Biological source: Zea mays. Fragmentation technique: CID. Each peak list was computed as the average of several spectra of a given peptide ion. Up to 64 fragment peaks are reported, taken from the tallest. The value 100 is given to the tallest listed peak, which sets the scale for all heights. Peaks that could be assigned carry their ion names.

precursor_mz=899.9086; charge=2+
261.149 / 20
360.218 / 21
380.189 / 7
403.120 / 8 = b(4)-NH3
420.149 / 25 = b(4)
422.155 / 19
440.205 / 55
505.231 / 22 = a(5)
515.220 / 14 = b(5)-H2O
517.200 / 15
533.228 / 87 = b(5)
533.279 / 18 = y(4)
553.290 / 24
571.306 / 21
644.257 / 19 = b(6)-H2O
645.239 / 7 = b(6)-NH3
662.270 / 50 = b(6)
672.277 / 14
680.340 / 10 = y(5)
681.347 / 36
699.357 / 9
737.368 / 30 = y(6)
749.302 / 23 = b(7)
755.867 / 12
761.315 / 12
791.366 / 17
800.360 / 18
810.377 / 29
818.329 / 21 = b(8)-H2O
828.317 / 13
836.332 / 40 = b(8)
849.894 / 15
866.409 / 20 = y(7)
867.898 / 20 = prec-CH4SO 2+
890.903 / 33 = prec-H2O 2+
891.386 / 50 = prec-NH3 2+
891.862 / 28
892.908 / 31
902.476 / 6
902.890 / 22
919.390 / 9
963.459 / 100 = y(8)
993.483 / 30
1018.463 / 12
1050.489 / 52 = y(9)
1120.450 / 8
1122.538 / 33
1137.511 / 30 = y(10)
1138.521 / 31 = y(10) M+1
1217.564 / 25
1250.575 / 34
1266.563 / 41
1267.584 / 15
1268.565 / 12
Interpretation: AM(+15.99)SNIESSPEGFNMLR
How sure: 99%
Next best: nothing close
Mods: oxidation on M2 | Formula: C74H119N21O27S2 | Matched intensity: 52% | Bond coverage: 9 of 15 | Residues whose order the peaks leave open: A1-N4, N13-R16